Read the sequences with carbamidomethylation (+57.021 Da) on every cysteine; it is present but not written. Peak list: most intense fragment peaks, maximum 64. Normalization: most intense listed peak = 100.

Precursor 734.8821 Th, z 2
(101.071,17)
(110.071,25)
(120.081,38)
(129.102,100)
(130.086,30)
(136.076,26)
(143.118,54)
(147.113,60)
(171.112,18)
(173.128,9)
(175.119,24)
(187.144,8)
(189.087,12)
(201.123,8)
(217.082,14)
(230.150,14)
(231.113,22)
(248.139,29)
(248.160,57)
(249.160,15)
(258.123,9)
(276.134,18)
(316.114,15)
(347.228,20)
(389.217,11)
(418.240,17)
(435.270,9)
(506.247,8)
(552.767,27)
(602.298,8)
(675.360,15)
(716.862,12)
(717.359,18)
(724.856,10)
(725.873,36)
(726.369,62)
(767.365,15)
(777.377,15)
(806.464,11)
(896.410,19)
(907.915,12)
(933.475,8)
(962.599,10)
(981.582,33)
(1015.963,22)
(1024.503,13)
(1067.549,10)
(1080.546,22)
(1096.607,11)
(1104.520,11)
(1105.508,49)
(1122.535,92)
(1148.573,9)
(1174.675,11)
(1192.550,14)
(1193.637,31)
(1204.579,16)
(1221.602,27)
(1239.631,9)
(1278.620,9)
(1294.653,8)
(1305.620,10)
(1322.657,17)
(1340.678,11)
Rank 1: QFLFRPW(+31.99)DVTK, high, 85%
Mods: dioxidation on W7 | Chemical formula: C70H101N17O18 | Calculated monoisotopic mass: 1467.7510 Da | Mass error: -1.0 ppm | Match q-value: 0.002 | Protein: Ubiquitin-like modifier-activating enzyme 1 (UBA1, P22314) | Protein positions: 516-526
Peak annotations:
(101.071,17) [a1+]
(110.071,25) [?]
(120.081,38) [F immonium]
(129.102,100) [y1-H2O+]
(130.086,30) [y1-NH3+]
(136.076,26) [?]
(143.118,54) [?]
(147.113,60) [y1+]
(171.112,18) [?]
(173.128,9) [internal VT-CO]
(175.119,24) [?]
(187.144,8) [?]
(189.087,12) [?]
(201.123,8) [internal VT]
(217.082,14) [?]
(230.150,14) [y2-H2O+]
(231.113,22) [?]
(248.139,29) [a2+]
(248.160,57) [y2+]
(249.160,15) [?]
(258.123,9) [b2-H2O+]
(276.134,18) [b2+]
(316.114,15) [?]
(347.228,20) [y3+]
(389.217,11) [b3+]
(418.240,17) [?]
(435.270,9) [?]
(506.247,8) [?]
(552.767,27) [b8-H2O++]
(602.298,8) [b9-H2O++]
(675.360,15) [b5-NH3+]
(716.862,12) [?]
(717.359,18) [?]
(724.856,10) [?]
(725.873,36) [precursor-H2O++]
(726.369,62) [precursor-NH3++]
(767.365,15) [?]
(777.377,15) [y6+]
(806.464,11) [?]
(896.410,19) [?]
(907.915,12) [?]
(933.475,8) [y7+]
(962.599,10) [?]
(981.582,33) [?]
(1015.963,22) [?]
(1024.503,13) [?]
(1067.549,10) [?]
(1080.546,22) [y8+]
(1096.607,11) [?]
(1104.520,11) [b8-H2O+]
(1105.508,49) [b8-NH3+]
(1122.535,92) [b8+]
(1148.573,9) [?]
(1174.675,11) [?]
(1192.550,14) [?]
(1193.637,31) [y9+]
(1204.579,16) [b9-NH3+]
(1221.602,27) [b9+]
(1239.631,9) [?]
(1278.620,9) [?]
(1294.653,8) [a10+]
(1305.620,10) [b10-NH3+]
(1322.657,17) [b10+]
(1340.678,11) [?]

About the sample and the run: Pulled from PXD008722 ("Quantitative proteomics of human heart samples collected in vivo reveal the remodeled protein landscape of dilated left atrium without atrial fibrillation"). The sample was taken from Homo sapiens. Experimental condition: material: right atrium biopsy; clinical group: mitral valve regurgitation; fraction: 6. The protease here was trypsin. Recorded with HCD fragmentation (instrument: Q Exactive).